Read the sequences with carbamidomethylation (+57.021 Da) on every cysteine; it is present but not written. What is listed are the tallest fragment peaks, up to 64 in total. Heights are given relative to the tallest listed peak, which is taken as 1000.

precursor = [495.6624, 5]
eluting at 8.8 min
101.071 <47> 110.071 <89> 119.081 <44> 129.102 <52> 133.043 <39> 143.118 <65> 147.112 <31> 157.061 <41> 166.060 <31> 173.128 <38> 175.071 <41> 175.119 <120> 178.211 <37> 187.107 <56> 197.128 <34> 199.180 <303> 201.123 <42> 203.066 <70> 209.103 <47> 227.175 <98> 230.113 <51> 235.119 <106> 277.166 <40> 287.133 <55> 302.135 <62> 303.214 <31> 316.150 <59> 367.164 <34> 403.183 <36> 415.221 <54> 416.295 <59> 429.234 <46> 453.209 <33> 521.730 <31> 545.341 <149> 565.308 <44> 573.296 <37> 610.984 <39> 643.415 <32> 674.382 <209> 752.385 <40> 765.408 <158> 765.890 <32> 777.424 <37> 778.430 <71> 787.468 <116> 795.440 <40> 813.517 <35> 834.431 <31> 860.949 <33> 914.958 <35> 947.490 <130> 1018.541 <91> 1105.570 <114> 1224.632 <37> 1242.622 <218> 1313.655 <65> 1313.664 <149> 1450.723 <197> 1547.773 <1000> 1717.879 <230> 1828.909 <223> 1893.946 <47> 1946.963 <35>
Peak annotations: 175.12 y1 | 303.21 y2 | 416.30 y3 | 545.34 y4 | 674.38 y5 | 787.47 y6 | 947.49 y7 | 1018.54 y8 | 1105.57 y9 | 1242.62 y10 | 1313.66 y11 | 1450.72 y12 | 1547.77 y13 | 1717.88 y15 | 573.30 y15^3 | 1946.96 y17 | 227.18 b2 | 429.23 b4 | 1828.91 y16-NH3 | 914.96 y16-NH3^2 | 199.18 a2 | 173.13 internal-LS-CO | 175.07 internal-SD-CO | 201.12 internal-LS | 203.07 internal-SD | 209.10 internal-HA | 230.11 internal-TQ | 235.12 internal-PH | 287.13 internal-TQG | 302.14 internal-SDV | 316.15 internal-LSD | 403.18 internal-SDVT | 415.22 internal-LSDV | 101.07 immonium Q | 110.07 immonium H | 133.04 immonium C(cam)
What it could be:
* ILSDVTQGLPHAHSACLEELKR (prob. 99%)
Formula: C106H176N32O34S; Bond coverage: 17 of 21; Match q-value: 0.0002; Order taken from the database: S3-D4, T6-Q7, G8-L9

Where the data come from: The proteins were cleaved with trypsin. The mass spectrometer used for acquisition was Orbitrap Fusion Lumos.